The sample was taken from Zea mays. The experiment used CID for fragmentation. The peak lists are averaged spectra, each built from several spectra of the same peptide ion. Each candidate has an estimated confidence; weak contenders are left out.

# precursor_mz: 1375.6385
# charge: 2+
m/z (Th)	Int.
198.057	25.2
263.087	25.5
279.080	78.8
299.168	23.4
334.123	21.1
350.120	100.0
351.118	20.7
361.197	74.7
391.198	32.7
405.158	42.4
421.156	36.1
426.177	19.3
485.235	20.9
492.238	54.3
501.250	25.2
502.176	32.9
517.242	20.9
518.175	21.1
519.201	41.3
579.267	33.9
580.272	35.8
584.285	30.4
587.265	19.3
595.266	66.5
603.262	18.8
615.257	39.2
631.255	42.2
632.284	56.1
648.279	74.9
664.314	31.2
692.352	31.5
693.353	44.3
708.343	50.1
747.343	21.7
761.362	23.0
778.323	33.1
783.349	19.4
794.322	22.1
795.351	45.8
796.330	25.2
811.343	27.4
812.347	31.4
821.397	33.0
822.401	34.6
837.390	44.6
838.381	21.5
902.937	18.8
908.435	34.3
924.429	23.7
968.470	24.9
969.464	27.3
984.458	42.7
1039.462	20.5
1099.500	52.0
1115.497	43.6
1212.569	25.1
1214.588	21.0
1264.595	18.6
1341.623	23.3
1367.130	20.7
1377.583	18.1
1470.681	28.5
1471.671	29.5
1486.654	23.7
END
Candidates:
  MM(+15.99)AANLYIDQIEELMFELSMWR - 0.55
  M(+15.99)MAANLYIDQIEELMFELSMWR - 0.35
  MMAANLYIDQIEELMFELSM(+15.99)WR - 0.05
From protein: Phosphoenolpyruvate carboxylase 1 (PEP1, P04711); Protein positions: 313-334; Species: Zea mays
Annotated peaks (first sequence): b2+ at 279.080 | internal ANL at 299.168 | b3+ at 350.120 | b3+ iso1 at 351.118 | y2+ at 361.197 | internal NLY at 391.198 | internal SMW at 405.158 | b4+ at 421.156 | y3+ at 492.238 | b5-NH3+ at 518.175 | y4+ at 579.267 | b6-CH4SO+ at 584.285 | b6-NH3+ at 631.255 | b6+ at 648.279 | y5+ at 692.352 | b7-CH4SO+ at 747.343 | a7+ at 783.349 | b7-NH3+ at 794.322 | b7+ at 811.343 | y6+ at 821.397 | y6+ iso1 at 822.401 | b8+ at 924.429 | y7+ at 968.470 | y7+ iso1 at 969.464 | b9+ at 1039.462 | y8+ at 1099.500 | y9+ at 1212.569 | y10+ at 1341.623 | parent-NH3++ at 1367.130 | y11+ at 1470.681 | y11+ iso1 at 1471.671